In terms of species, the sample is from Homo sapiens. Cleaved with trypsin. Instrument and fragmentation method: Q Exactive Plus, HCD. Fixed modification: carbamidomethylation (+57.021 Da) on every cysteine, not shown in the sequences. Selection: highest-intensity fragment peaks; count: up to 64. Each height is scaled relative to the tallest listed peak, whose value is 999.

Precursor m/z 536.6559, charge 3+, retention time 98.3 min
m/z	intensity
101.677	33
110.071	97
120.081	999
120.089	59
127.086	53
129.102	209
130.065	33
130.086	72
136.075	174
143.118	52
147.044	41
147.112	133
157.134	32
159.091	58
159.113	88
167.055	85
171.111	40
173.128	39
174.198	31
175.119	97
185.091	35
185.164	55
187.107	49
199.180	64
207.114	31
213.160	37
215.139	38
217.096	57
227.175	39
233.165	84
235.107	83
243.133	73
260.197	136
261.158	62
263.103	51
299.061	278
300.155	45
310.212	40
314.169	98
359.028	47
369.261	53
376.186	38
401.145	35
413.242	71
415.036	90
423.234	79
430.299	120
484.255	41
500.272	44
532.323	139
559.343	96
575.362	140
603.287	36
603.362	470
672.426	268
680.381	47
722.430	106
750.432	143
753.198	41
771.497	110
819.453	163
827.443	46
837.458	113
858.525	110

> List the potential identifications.
RVLYAFSVLEAVLK
Posterior probability: 99%

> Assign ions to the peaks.
120.081 = b2-NH3^2 | 129.102 = y1-H2O | 130.086 = y1-NH3 | 136.075 = Imm-Y | 143.118 = internal AV-CO | 147.112 = y1 | 159.113 = internal SV-CO | 171.111 = internal AV | 185.164 = internal VL-CO | 187.107 = internal SV | 207.114 = internal YA-CO | 213.160 = internal VL | 215.139 = internal LE-CO | 235.107 = internal YA | 243.133 = internal LE | 260.197 = y2 | 300.155 = internal EAV | 314.169 = internal LEA | 369.261 = b3 | 413.242 = internal VLEA | 430.299 = y4 | 532.323 = b4 | 559.343 = y5 | 575.362 = a5 | 603.362 = b5 | 672.426 = y6 | 722.430 = b13-H2O^2 | 750.432 = b6 | 771.497 = y7 | 819.453 = b7-H2O | 837.458 = b7 | 858.525 = y8